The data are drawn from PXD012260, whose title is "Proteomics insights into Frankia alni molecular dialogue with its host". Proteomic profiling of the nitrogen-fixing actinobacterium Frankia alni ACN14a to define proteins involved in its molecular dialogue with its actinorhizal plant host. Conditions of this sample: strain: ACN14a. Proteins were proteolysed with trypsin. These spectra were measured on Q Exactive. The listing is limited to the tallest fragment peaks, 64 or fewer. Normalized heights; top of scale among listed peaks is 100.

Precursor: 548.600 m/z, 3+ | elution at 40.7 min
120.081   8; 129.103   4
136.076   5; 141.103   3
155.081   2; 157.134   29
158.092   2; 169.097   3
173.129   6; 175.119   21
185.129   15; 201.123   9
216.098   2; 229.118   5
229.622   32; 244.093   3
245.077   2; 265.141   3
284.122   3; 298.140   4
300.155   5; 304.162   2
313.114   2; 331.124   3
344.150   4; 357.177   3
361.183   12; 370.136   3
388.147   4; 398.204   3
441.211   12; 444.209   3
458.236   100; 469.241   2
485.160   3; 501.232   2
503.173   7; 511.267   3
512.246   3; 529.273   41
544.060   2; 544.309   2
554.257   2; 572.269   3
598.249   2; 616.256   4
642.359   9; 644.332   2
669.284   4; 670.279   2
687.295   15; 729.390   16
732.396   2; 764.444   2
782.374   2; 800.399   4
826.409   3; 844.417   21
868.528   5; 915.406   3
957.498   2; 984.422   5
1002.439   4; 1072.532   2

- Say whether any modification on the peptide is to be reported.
  Negative.

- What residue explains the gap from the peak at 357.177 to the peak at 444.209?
  gap=87.032; residue=serine (S); residue mass=87.032

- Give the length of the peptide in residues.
  A total of 16 residues.

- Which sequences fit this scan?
  ALDGSQDIDSLAPGER (prob. 99%)

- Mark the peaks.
  141.10,int. AP-28
155.08,int. PG
157.13,a(2)
158.09,y(1)-17
169.10,int. AP
173.13,int. SL-28
175.12,y(1)
185.13,b(2)
201.12,int. SL
216.10,int. SQ
229.12,int. LD
229.62,y(4)(2+)
244.09,int. QD
265.14,y(5)(2+)
284.12,int. PGE
300.16,b(3)
304.16,y(2)
313.11,int. SQD-18
331.12,int. SQD
357.18,b(4)
361.18,y(3)
388.15,int. DGSQ
441.21,y(4)-17
444.21,b(5)
458.24,y(4)
511.27,y(5)-18
512.25,y(5)-17
529.27,y(5)
554.26,b(6)-18
572.27,b(6)
642.36,y(6)
669.28,b(7)-18
687.30,b(7)
729.39,y(7)
782.37,b(8)-18
826.41,y(8)-18
844.42,y(8)
915.41,b(9)
957.50,y(9)
984.42,b(10)-18
1002.44,b(10)
1072.53,y(10)

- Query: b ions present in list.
  b2, b3, b4, b5, b6, b7, b9 and b10.

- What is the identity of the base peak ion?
  Peak m/z 458.236 -> y(4): the last 4 residues (PGER), charge 1+.

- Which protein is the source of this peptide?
  Halogenase (FRAAL4634, Q0RGW0), residues 444 to 459.

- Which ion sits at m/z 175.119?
  The signal at m/z 175.119 corresponds to y(1), namely the last residue (R), charge 1+.